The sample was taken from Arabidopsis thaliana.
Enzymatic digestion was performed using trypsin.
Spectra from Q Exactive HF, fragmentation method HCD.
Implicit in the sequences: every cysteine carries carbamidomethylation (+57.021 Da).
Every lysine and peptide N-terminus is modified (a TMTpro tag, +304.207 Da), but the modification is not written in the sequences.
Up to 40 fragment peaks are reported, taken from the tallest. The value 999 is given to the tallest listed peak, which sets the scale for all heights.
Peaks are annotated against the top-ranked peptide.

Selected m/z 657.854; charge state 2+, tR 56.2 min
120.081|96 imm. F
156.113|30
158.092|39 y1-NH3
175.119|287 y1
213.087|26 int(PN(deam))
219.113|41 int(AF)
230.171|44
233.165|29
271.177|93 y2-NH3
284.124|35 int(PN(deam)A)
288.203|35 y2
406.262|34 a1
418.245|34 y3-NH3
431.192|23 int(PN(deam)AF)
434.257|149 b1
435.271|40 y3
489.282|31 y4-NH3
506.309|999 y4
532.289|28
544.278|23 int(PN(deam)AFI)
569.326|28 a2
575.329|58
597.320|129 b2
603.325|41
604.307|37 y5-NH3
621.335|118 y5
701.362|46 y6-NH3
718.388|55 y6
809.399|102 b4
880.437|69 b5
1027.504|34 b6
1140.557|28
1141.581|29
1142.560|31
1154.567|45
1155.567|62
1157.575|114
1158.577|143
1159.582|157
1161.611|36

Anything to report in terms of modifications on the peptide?
Yes. What should be reported: deamidation on N4.

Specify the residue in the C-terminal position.
R = arginine.

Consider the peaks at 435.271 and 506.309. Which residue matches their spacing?
Gap: 71.038 | Match: alanine (A) | Residue mass: 71.037

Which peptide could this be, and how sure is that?
* EYPN(deam)AFIR	0.99

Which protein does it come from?
Ribulose bisphosphate carboxylase small subunit 1A, chloroplastic (RBCS-1A, P10795), residues 148 to 155.